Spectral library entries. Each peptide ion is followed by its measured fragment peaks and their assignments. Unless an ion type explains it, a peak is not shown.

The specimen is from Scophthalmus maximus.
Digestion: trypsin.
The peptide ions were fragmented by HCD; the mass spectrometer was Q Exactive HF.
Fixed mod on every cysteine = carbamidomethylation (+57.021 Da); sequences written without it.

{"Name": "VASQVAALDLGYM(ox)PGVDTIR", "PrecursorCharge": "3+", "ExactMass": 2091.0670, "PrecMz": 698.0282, "peaks": [[136.076, 50.7, "Imm-Y"], [143.118, 4.7, "a2"], [171.113, 6.3, "b2"], [175.119, 6.5, "y1"], [201.125, 3.1, "internal LD-CO"], [216.099, 4.3, "internal SQ"], [229.118, 3.6, "internal LD"], [287.135, 4.1, "internal ASQ"], [368.130, 2.8, "internal GYM(ox)"], [368.192, 2.6, "b4-H2O"], [371.191, 3.3, "internal AALD"], [379.213, 19.8, "y7^2"], [386.205, 9.8, "b4"], [389.251, 5.0, "y3"], [420.731, 2.6, "y8-CH4SO^2"], [452.735, 4.4, "y8^2"], [485.273, 4.5, "b5"], [504.278, 6.8, "y4"], [556.310, 2.7, "b6"], [627.340, 4.1, "b7"], [660.366, 10.3, "y6"], [757.420, 100.0, "y7"], [837.435, 2.6, "b9-H2O"], [855.454, 10.5, "b9"], [904.457, 11.4, "y8"], [909.457, 3.2, "y17-NH3^2"], [968.541, 2.9, "b10"], [1007.560, 4.0, "b11-H2O"], [1025.569, 10.0, "b11"], [1060.550, 2.7, "y10-CH4SO"], [1124.547, 9.1, "y10"]]}
Match confidence: near certain

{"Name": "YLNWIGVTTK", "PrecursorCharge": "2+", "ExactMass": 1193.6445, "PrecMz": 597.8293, "peaks": [[129.102, 11.3, "y1-H2O"], [130.086, 3.9, "y1-NH3"], [136.076, 100.0, "Imm-Y"], [147.113, 10.2, "y1"], [159.092, 8.2, "Imm-W"], [173.129, 4.7, "internal VT-CO"], [201.124, 4.9, "internal VT"], [228.134, 7.2, "internal LN"], [248.162, 7.5, "y2"], [249.160, 85.3, "a2"], [273.135, 9.8, "internal NW-CO"], [277.154, 24.6, "b2"], [301.128, 10.0, "internal NW"], [349.208, 17.4, "y3"], [391.197, 11.8, "b3"], [414.214, 7.4, "internal LNW"], [505.300, 34.9, "y5"], [549.279, 4.8, "a4"], [577.282, 5.3, "b4"], [589.321, 7.0, "p-NH3^2"], [618.385, 30.6, "y6"], [690.360, 3.8, "b5"], [804.461, 28.2, "y7"], [901.477, 9.1, "y8-NH3"], [918.504, 67.5, "y8"], [1031.594, 7.6, "y9"]]}
Match confidence: near certain

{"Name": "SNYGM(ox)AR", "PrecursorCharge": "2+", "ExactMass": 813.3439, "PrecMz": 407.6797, "peaks": [[136.076, 100.0, "Imm-Y"], [175.119, 26.9, "y1"], [185.056, 11.5, "b2-NH3"], [202.083, 33.1, "b2"], [246.157, 9.8, "y2"], [307.142, 5.0, "y5^2"], [329.196, 5.9, "y3-CH4SO"], [386.215, 19.8, "y4-CH4SO"], [393.192, 10.1, "y3"], [450.213, 32.8, "y4"], [549.279, 29.2, "y5-CH4SO"], [613.278, 33.2, "y5"], [710.295, 14.0, "y6-NH3"]]}
Match confidence: near certain

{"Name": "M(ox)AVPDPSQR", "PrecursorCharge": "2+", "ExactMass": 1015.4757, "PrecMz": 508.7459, "peaks": [[155.081, 8.3, "b2-CH4SO"], [175.119, 18.2, "y1"], [191.085, 14.8, "a2"], [219.080, 47.9, "b2"], [254.150, 20.9, "b3-CH4SO"], [290.151, 6.9, "a3"], [303.177, 6.9, "y2"], [318.148, 60.3, "b3"], [350.175, 11.3, "y6^2"], [487.263, 100.0, "y4"], [500.231, 12.9, "p-NH3^2"], [602.295, 3.5, "y5"], [699.342, 95.8, "y6"], [798.410, 11.5, "y7"], [869.449, 3.4, "y8"]]}
Match confidence: near certain

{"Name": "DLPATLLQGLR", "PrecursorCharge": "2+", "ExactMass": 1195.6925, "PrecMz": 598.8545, "peaks": [[141.102, 29.0, "internal PA-CO"], [169.097, 37.4, "internal PA"], [175.119, 12.6, "y1"], [183.150, 2.6, "internal LP-CO"], [187.144, 2.5, "internal TL-CO"], [201.124, 63.2, "a2"], [211.144, 2.3, "internal LP"], [215.139, 3.0, "internal TL"], [229.118, 13.3, "b2"], [252.135, 6.2, "internal PAT-H2O"], [270.145, 17.2, "internal PAT"], [288.205, 2.8, "y2"], [326.172, 3.5, "b3"], [345.224, 11.7, "y3"], [355.235, 3.6, "internal LLQ"], [383.230, 7.8, "internal LPAT"], [391.747, 3.1, "y7-H2O^2"], [473.282, 23.0, "y4"], [475.794, 48.0, "y9-H2O^2"], [484.798, 100.0, "y9^2"], [496.314, 4.6, "internal PATLL"], [498.258, 2.3, "b5"], [586.367, 42.1, "y5"], [593.327, 3.2, "b6-H2O"], [624.370, 3.3, "internal PATLLQ"], [699.452, 30.7, "y6"], [800.499, 77.1, "y7"], [853.523, 4.5, "y8-H2O"], [871.539, 44.2, "y8"], [950.573, 2.9, "y9-H2O"], [968.589, 67.0, "y9"]]}
Match confidence: near certain

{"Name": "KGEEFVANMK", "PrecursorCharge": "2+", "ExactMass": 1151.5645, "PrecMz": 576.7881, "peaks": [[120.081, 7.1, "Imm-F"], [129.102, 100.0, "y1-H2O"], [130.086, 20.3, "y1-NH3"], [147.113, 39.2, "y1"], [169.097, 4.1, "b2-NH3"], [186.123, 6.3, "b2"], [278.154, 18.9, "y2"], [315.165, 5.8, "b3"], [375.171, 5.8, "y3-NH3"], [392.192, 12.2, "y3"], [446.209, 5.2, "y4-NH3"], [463.238, 17.2, "y4"], [562.308, 11.0, "y5"], [567.781, 11.2, "p-H2O^2"], [568.278, 41.1, "p-NH3^2"], [591.278, 5.7, "b5"], [662.345, 4.2, "a6"], [690.344, 13.6, "b6"], [709.368, 14.9, "y6"], [743.363, 7.2, "b7-H2O"], [761.384, 22.7, "b7"], [838.414, 12.1, "y7"], [858.397, 15.8, "b8-NH3"], [875.414, 82.3, "b8"], [967.453, 11.3, "y8"], [1006.461, 12.5, "b9"], [1024.476, 62.0, "y9"]]}
Match confidence: near certain